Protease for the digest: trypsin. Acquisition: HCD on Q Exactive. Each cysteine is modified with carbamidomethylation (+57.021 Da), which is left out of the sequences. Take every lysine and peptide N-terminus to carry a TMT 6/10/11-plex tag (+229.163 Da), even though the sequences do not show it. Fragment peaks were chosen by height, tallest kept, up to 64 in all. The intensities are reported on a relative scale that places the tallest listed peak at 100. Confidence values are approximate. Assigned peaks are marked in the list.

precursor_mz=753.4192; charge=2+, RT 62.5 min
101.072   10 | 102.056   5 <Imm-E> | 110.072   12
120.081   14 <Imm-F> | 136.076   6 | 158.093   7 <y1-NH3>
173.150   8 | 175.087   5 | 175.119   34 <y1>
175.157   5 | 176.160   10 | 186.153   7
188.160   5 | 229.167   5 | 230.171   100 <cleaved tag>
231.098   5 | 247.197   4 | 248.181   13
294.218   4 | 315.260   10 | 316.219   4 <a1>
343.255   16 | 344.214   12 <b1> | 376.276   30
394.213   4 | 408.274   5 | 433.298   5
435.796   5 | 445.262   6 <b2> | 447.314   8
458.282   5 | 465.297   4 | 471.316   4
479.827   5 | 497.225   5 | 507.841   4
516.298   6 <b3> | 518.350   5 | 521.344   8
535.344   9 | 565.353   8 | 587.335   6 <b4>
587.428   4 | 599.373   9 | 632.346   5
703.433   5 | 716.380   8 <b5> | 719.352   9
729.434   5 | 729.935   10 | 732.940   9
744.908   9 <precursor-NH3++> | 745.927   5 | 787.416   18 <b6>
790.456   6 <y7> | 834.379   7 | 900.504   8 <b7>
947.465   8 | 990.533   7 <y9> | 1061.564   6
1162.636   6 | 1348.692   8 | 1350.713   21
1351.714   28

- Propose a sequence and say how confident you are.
  NTAAEAIVNFAR (99%)

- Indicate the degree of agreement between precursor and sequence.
  The expected m/z is 753.4173, making the error +2.5 ppm.

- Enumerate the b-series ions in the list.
  b1, b2, b3, b4, b5, b6 and b7.

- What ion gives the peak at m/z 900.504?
  Identity of m/z 900.504: b7 - the first 7 residues (NTAAEAI), charge 1+.